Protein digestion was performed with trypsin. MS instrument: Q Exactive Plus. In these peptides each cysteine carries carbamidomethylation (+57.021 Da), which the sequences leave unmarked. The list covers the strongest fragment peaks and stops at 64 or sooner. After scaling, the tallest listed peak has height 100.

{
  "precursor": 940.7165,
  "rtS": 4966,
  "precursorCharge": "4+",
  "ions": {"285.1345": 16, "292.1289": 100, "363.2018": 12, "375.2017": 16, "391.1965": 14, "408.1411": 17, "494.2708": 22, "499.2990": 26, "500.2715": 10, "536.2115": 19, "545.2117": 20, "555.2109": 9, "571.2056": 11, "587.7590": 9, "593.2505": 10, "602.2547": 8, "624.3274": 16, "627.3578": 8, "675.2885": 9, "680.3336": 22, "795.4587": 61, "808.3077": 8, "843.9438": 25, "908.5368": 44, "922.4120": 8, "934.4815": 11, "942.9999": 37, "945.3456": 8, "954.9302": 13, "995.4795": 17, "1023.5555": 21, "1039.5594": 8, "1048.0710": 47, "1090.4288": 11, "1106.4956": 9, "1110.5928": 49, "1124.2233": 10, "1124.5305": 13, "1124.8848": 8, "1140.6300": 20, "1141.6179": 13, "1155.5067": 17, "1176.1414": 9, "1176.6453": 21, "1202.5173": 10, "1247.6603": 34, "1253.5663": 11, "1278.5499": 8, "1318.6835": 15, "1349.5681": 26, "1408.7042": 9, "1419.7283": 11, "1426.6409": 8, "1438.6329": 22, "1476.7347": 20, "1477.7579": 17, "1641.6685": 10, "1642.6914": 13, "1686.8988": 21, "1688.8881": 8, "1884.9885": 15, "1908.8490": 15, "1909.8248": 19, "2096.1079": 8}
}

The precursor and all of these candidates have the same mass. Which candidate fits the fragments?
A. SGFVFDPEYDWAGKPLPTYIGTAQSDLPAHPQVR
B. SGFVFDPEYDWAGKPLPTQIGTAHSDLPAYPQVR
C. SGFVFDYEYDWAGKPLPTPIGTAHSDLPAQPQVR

Option C.

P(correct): 99%
What each peak is: 292.1289 b3 | 363.2018 a4 | 391.1965 b4 | 408.1411 internal DYE | 499.2990 y4 | 536.2115 internal YDWA | 555.2109 internal FDYE | 571.2056 internal DYEY | 624.3274 y11 2+ | 627.3578 y5 | 795.4587 y7 | 843.9438 y16 2+ | 908.5368 y8 | 934.4815 y18-NH3 2+ | 942.9999 y18 2+ | 1023.5555 y9 | 1039.5594 y20-NH3 2+ | 1048.0710 y20 2+ | 1110.5928 y10 | 1140.6300 y22 2+ | 1176.1414 y23 2+ | 1176.6453 y23 2+ isotope | 1247.6603 y11 | 1318.6835 y12 | 1419.7283 y13 | 1426.6409 b26 2+ | 1476.7347 y14 | 1686.8988 y16 | 1884.9885 y18